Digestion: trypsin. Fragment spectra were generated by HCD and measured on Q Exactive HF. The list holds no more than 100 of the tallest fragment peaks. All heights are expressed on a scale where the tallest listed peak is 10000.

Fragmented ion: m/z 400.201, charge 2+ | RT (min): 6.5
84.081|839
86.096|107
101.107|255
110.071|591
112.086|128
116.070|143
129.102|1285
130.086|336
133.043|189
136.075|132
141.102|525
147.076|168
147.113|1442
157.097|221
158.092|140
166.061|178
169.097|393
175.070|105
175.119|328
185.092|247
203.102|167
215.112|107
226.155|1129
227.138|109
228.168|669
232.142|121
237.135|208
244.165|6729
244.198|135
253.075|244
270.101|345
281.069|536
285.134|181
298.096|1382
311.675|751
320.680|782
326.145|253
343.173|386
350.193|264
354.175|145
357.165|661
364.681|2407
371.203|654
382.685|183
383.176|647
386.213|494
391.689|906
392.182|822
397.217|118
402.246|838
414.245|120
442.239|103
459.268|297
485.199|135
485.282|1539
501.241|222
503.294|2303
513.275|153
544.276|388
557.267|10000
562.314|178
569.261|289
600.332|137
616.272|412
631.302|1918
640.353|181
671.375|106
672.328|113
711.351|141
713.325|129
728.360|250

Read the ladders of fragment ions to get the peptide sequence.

Charge 2+ and m/z 400.201 put the neutral mass of the precursor at 798.387 Da.

y series, reading in from the C-terminus, initial value water plus a proton (19.018):
y1 147.113: +128.095 = K
y2 244.165: +97.052 = P
y 544.276: +300.111 = possibly H + Y, or N + W (order not shown)
y 631.302: +87.026 = S
y 728.360: +97.058 = P
From the final y ion to the full peptide (MH+): 71.03 = A

These steps get as far as APS[300.111]PK, leaving the gaps open.

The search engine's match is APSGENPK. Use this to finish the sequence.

The gap of 300.111 is GEN, calculated 300.107.
The peptide's calculated mass is 798.387 Da.

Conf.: confident, 99%
Marked peaks: 84.081 -> immonium K-NH3, 101.107 -> immonium K, 129.102 -> y1-H2O, 130.086 -> y1-NH3, 141.102 -> a2, 147.113 -> y1, 169.097 -> b2, 226.155 -> y2-H2O, 227.138 -> y2-NH3, 244.165 -> y2, 364.681 -> y7 2+, 391.689 -> precursor-NH3 2+, 485.199 -> int PSGEN, 544.276 -> y5, 631.302 -> y6, 728.360 -> y7